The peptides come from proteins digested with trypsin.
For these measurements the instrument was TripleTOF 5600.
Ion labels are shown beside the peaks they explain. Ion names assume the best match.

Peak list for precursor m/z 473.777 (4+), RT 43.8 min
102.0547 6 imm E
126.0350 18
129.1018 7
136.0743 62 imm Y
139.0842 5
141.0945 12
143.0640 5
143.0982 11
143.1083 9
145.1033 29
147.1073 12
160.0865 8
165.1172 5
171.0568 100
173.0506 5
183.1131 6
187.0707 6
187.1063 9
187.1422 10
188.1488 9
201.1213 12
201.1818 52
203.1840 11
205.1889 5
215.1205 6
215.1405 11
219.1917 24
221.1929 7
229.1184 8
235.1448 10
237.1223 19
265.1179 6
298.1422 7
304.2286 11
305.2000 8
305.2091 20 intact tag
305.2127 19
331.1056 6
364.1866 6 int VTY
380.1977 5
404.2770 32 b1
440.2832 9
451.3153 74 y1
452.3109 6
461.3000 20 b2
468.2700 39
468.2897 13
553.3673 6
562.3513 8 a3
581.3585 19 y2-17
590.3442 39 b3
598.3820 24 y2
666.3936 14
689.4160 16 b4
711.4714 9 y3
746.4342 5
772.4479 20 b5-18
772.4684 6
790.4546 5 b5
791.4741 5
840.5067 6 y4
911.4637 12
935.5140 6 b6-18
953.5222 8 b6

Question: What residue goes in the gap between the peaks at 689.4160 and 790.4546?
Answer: The separation is 101.0386, consistent with threonine (T) at residue mass 101.0477.

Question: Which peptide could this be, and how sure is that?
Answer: (itraq8)-VGEVTYVELFK(itraq8)
Confidence in the match: confident

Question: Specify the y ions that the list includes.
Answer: y1, y2, y3 and y4.

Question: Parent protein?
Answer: Myelin expression factor 2 (Myef2, Q8C854), residues 115 to 125.

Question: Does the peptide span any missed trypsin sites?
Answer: None present.